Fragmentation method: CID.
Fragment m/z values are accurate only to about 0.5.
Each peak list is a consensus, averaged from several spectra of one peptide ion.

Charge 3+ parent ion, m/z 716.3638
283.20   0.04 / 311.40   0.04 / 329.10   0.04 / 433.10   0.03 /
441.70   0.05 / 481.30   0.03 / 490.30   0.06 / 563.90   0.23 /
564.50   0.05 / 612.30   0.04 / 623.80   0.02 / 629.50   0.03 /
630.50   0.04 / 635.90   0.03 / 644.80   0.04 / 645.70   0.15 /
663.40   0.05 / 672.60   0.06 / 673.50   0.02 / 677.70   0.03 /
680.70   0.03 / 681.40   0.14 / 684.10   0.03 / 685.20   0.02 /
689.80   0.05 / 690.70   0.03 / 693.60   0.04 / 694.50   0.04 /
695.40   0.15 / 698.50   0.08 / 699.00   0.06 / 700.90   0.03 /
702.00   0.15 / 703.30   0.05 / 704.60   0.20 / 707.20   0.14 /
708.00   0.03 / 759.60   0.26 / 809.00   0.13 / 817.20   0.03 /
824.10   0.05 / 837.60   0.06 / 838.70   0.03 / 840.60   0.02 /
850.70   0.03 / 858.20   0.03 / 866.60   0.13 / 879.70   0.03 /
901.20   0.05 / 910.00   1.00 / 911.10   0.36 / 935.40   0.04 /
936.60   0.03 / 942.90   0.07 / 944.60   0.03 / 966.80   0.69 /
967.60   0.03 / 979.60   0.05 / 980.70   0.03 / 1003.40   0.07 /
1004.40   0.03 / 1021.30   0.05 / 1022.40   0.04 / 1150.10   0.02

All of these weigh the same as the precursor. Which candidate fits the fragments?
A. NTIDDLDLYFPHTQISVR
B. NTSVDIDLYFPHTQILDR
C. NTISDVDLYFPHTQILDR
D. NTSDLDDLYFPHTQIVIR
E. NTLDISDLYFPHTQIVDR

NTISDVDLYFPHTQILDR (C).

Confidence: almost certain, 99%
Fragment annotation: 329.10 b3, 563.90 y9^2+, 612.30 b6-H2O, 645.70 y10^2+, 702.00 b12^2+ or y11^2+, 759.60 y12^2+, 809.00 y13^2+, 866.60 y14^2+, 910.00 y15^2+, 966.80 y16^2+, 979.60 y8, 980.70 y8 M+1